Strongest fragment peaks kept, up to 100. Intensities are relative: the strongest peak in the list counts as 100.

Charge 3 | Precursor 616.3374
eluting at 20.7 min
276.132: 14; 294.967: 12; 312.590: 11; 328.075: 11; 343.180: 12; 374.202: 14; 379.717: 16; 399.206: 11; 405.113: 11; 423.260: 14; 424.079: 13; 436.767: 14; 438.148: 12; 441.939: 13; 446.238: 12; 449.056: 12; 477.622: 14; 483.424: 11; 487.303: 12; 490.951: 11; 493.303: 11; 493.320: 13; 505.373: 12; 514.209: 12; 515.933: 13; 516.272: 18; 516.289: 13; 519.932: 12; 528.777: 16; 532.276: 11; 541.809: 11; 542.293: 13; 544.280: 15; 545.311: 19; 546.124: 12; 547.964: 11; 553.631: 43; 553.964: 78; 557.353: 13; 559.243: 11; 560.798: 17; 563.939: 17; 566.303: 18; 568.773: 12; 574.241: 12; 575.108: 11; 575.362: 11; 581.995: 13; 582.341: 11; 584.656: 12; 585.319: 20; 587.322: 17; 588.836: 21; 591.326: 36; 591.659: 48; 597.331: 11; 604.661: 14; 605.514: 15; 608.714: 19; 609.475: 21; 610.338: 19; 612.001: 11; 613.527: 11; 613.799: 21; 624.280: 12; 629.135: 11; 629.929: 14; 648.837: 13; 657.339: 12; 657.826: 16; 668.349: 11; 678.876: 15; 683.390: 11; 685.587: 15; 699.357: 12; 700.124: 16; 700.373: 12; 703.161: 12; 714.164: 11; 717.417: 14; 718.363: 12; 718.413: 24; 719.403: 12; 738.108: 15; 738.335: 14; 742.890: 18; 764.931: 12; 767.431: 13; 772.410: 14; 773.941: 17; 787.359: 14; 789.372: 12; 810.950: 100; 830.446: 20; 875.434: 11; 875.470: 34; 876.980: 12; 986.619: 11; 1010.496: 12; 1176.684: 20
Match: PEGQFIDSKKASEKLLG
Est. probability: 99%
Modified residues: none | Elemental formula: C82H135N21O27 | Matched intensity: 16% | Cleavages seen: 8 of 16 | Neutral mass: 1845.990 Da
Assignments: 810.950 -> y15²⁺ | 875.470 -> y16²⁺ | 718.413 -> y13²⁺ | 610.338 -> precursor-H2O³⁺ | 773.941 -> y14-NH3²⁺ | 423.260 -> y8²⁺ | 717.417 -> y7 | 787.359 -> b7 | 487.303 -> y9²⁺ | 559.243 -> b5

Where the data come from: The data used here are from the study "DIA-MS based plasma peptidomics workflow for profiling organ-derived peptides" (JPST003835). Species: Mus musculus. The sample: material: muscle; extract: endogenous peptide extract. Was there a digestion step? No, the peptides were measured without protease treatment. Which instrument? timsTOF HT.